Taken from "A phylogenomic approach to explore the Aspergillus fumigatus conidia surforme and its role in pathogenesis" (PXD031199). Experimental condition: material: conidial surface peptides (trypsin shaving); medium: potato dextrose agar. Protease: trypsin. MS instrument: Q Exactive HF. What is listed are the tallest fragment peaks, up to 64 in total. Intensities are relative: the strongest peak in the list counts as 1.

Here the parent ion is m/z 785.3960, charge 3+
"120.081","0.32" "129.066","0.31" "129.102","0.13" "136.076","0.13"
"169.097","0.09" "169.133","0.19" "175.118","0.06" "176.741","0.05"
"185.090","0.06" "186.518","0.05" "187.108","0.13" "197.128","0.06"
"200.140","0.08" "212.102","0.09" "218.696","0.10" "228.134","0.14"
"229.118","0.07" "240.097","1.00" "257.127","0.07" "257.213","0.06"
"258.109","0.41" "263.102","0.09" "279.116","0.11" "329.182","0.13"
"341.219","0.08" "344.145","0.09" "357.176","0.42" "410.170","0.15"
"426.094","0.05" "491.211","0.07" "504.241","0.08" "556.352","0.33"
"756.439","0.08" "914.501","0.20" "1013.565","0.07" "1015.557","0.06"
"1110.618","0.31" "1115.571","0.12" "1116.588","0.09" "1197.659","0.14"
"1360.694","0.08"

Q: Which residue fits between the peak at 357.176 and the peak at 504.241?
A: Peak-to-peak difference 147.065; matches phenylalanine (F), residue mass 147.068.

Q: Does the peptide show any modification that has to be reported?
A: The answer is yes: acetylation on the N-terminus.

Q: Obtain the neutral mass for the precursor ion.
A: 2353.166 Da [(m/z − 1.00728) × 3].

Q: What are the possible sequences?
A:
1. [+42.0106]-SQVFFDVEYSPVGTAEPKVGR (firm)

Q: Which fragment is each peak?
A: y1+ (175.118), y5+ (556.352), y7+ (756.439), y9+ (914.501), y10+ (1013.565), y11+ (1110.618), y12+ (1197.659), b2+ (258.109), b3+ (357.176), b4+ (504.241), b2-H2O+ (240.097), a3+ (329.182), int PV-CO (169.133), int SP (185.090), int PV (197.128), int QV-CO (200.140), int QV (228.134), int VE (229.118), int FD (263.102), int DVE (344.145), int FFD (410.170), int FDVE (491.211), imm F (120.081), imm Y (136.076)

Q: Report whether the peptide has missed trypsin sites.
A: Total missed: 1 (after K18).

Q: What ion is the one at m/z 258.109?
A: Ion b2+ is the peak at m/z 258.109: the first 2 residues (SQ), charge 1+.

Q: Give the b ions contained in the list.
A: b2, b3 and b4.

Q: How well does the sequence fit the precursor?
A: The mass error is +3.0 ppm, as the calculated m/z is 785.3936.